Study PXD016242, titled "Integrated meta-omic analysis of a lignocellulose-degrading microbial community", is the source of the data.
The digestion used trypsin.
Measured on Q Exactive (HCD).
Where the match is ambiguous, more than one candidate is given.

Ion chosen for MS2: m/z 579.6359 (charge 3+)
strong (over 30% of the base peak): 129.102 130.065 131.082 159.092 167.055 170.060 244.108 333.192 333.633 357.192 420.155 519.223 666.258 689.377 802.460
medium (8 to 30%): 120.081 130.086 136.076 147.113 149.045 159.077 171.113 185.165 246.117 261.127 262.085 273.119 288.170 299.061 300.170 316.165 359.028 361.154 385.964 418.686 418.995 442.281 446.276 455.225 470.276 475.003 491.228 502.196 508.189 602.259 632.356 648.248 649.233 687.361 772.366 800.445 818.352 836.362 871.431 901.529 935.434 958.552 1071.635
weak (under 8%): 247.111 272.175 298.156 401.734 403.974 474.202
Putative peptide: SANM(+15.99)VM(+15.99)LGVIGWLWK (confident)
Mods: oxidation on M4 and oxidation on M6
Monoisotopic mass: 1735.8790 Da
Intensity explained: 68%
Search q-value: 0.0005
Protein match: Ketoisovalerate oxidoreductase subunit VorA (VOR) (2-oxoisovalerate oxidoreductase alpha chain) (2-oxoisovalerateferredoxin reductase subunit alpha) (COPRO5265_0787, B5Y8N7)
Location: 126-140
Organism: Coprothermobacter proteolyticus
Precursor neutral mass: 1735.886 Da
Fragment matches: y1-H2O 129.102, y1-NH3 130.086, a2 131.082, y1 147.113, b2 159.077, immonium W 159.092, internal LG 171.113, internal GW 244.108, internal M(+15.99)V 247.111, internal M(+15.99)L 261.127, internal NM(+15.99) 262.085, internal WL-CO 272.175, b3 273.119, internal WL 300.170, y2-NH3 316.165, y2 333.192, internal IGW 357.192, internal NM(+15.99)V 361.154, y6 2+ 401.734, b4 420.155, y3 446.276, b5-CH4SO 455.225, internal IGWL 470.276, a5 491.228, b5-NH3 502.196, internal NM(+15.99)VM(+15.99) 508.189, b5 519.223, b6-CH4SO 602.259, y4 632.356, b6-H2O 648.248, b6-NH3 649.233, b6 666.258, y5 689.377, b8-CH4SO 772.366, y6 802.460, b8-H2O 818.352, b8 836.362, b9-CH4SO 871.431, y7 901.529, b9 935.434, y8 958.552, y9 1071.635